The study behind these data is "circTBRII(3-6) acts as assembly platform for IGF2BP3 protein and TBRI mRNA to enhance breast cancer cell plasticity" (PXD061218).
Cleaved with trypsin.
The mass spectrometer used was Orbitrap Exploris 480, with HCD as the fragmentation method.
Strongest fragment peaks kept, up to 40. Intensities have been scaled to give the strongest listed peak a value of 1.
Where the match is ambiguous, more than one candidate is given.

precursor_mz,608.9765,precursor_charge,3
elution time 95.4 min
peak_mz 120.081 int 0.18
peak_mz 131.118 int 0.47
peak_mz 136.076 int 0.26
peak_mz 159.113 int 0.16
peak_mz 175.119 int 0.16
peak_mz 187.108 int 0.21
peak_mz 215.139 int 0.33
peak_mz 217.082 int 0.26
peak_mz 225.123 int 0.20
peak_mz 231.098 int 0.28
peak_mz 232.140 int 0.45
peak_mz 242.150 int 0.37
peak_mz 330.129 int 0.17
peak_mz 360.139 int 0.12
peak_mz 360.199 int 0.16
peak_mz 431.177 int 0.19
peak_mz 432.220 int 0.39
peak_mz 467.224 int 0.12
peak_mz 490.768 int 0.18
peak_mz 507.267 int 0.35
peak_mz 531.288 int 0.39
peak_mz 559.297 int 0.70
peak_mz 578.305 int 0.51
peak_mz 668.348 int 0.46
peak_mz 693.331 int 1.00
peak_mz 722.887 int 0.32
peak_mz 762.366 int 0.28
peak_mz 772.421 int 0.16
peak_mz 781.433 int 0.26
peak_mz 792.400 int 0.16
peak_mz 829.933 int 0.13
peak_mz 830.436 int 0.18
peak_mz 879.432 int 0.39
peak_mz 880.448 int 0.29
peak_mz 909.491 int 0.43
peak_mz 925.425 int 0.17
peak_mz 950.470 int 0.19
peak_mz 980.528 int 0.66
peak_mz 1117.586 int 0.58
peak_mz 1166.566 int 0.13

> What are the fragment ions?
175.119: y1 +R
232.140: y2 +G
360.199: y3 +Q
507.267: y4 +F
578.305: y5 +A
693.331: y6 +D
792.400: y7 +V
879.432: y8 +S
950.470: y9 +A
762.366: b6
467.224: y9-NH3++
120.081: imm(F)
136.076: imm(Y)

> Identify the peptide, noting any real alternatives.
1. LYQEVEIASVDAFQGR (confidence 0.85)
2. LQYEVEIASVDAFQGR (confidence 0.10)

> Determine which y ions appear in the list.
y1, y2, y3, y4, y5, y6, y7, y8 and y9.

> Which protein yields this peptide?
Regulator of nonsense transcripts 1 (UPF1, Q92900), residues 828 to 843.